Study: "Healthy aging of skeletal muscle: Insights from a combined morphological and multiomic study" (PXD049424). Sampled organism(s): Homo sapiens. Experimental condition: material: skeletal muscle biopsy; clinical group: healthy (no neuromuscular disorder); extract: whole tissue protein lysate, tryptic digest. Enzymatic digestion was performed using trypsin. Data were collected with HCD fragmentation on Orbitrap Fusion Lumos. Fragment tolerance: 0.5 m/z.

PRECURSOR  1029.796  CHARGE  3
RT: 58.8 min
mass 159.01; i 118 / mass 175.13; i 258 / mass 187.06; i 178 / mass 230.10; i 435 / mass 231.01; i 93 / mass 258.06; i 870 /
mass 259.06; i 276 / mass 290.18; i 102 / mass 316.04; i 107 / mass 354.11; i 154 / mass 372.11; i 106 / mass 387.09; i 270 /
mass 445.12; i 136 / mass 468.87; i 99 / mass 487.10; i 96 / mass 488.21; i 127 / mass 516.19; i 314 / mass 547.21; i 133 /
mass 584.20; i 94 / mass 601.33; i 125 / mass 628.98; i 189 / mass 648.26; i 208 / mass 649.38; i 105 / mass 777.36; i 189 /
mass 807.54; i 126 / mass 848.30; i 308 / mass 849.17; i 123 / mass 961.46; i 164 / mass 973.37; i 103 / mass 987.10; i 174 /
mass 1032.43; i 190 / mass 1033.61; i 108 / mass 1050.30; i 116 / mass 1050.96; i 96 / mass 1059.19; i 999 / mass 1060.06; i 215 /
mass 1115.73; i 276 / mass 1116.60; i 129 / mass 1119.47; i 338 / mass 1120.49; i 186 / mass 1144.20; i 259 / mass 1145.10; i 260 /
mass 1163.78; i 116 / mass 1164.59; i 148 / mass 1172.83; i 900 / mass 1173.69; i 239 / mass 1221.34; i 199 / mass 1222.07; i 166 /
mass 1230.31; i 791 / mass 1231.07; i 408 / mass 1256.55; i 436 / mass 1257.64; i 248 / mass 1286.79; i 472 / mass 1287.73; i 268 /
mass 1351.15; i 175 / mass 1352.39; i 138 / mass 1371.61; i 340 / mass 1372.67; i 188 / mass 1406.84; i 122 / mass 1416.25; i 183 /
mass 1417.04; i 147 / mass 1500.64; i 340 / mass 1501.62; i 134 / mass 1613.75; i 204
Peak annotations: 175.13 y1 +R | 290.18 y2 +D | 547.21 y4 +QE | 648.26 y5 +T | 777.36 y6 +E | 848.30 y7 +A | 961.46 y8 +L | 1032.43 y9 +A | 1119.47 y10 +S | 1256.55 y11 +H | 628.98 y11^2+ | 1371.61 y12 +D | 1500.64 y13 +E | 1613.75 y14 +L | 807.54 y14^2+ | 987.10 y17^2+ +C[Carbamidomethyl]QA | 1059.19 y19^2+ +GS | 1115.73 y20^2+ +L | 1144.20 y21^2+ +G | 1172.83 y22^2+ +G | 1230.31 y23^2+ +D | 1286.79 y24^2+ +L | 1351.15 y25^2+ +E | 258.06 b2 +AW | 387.09 b3 +E | 516.19 b4 +E | 230.10 a2 | 488.21 a4 | 159.01 Imm-W | 649.38 y5 13C | 849.17 y7 13C | 1033.61 y9 13C | 1257.64 y11 13C | 1372.67 y12 13C | 1501.62 y13 13C
Suggested sequence: AWEELDGGLGSC[Carbamidomethyl]QALEDHSALAETQEDR (0.99)
Modifications: carbamidomethylation on C12
Molecular formula: C127H195N37O51S
Intensity explained: 69%
Protein match: Junctional sarcoplasmic reticulum protein 1 (JSRP1, Q96MG2)
Protein positions: 7-34
Protein's organism: Homo sapiens
Observed mass: 3086.366 Da
Order not fixed by the main ion series: A1-W2, G10-S11, C12-A14, Q25-E26